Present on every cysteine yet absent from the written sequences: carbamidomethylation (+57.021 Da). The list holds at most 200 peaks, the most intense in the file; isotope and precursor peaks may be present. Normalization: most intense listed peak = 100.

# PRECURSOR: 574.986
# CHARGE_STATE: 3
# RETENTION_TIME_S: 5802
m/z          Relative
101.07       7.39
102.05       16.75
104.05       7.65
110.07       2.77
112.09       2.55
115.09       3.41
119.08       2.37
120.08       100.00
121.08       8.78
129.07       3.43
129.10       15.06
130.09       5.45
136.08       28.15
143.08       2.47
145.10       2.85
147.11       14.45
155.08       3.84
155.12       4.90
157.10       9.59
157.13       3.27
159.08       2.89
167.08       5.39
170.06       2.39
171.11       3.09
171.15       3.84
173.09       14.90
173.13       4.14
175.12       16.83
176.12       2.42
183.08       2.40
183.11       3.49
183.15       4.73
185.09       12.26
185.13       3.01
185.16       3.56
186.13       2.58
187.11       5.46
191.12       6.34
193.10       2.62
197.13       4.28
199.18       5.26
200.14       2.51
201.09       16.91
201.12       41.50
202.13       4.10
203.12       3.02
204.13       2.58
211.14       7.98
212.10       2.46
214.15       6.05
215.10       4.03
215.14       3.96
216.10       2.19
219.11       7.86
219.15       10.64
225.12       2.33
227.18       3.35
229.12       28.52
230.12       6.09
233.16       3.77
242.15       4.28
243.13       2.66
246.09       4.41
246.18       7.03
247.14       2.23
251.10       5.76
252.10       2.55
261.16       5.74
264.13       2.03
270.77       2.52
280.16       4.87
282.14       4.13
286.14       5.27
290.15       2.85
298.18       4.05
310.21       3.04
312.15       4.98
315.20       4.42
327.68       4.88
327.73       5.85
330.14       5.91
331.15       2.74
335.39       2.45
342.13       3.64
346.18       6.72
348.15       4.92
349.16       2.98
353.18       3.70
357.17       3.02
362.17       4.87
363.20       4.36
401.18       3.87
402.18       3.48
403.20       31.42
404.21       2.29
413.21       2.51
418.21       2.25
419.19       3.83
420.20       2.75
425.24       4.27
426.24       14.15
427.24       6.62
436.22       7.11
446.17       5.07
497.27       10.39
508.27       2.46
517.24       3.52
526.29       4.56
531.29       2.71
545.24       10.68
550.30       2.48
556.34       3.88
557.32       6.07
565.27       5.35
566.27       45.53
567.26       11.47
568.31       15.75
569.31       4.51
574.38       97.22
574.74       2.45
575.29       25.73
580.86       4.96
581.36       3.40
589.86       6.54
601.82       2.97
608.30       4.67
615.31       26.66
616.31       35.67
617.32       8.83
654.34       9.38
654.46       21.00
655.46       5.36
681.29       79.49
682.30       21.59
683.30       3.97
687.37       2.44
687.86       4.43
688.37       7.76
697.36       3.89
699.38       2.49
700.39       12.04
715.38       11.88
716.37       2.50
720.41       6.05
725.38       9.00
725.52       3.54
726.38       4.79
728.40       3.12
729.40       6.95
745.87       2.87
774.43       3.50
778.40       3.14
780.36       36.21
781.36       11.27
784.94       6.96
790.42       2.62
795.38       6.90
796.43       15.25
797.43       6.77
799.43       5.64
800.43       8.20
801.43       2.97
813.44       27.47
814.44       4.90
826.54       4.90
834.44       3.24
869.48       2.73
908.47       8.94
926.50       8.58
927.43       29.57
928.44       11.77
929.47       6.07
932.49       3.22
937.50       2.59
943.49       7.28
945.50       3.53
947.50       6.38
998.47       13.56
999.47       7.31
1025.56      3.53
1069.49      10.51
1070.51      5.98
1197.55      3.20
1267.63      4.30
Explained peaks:
102.05	E immonium
104.05	M immonium
129.10	y1-H2O
130.09	y1-NH3
147.11	y1
173.09	a2
173.13	y3++
183.08	b2-H2O
201.09	b2
246.18	y2
327.73	y6++
446.17	b4
517.24	a5
545.24	b5
580.86	y12-H2O++
581.36	y12-H2O++ 13C
589.86	y12++
654.46	y6
655.46	y6 13C
826.54	y8
998.47	b10
999.47	b10 13C
1069.49	b11
Best match: AEMNVPPSATAPLVVVK (very likely)
Mods: none | Molecular formula: C77H131N19O23S | Share of listed intensity explained: 13% | Bonds covered: 9 of 16 | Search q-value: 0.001 | Neutral mass: 1721.936 Da
Probably mixed in: VEPSLQAAFVDYGGNR [z=3] - y1 175.12, b2 229.12, y3 346.18, y4 403.20, b4 413.21, b5 526.29, y5 566.27, y6 681.29, b7 725.38, y7 780.36, y8 927.43, b9 943.49

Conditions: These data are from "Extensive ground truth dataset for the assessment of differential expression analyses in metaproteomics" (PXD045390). Digestion of the proteins employed trypsin. Which instrument and fragmentation? Orbitrap Exploris 480 and HCD.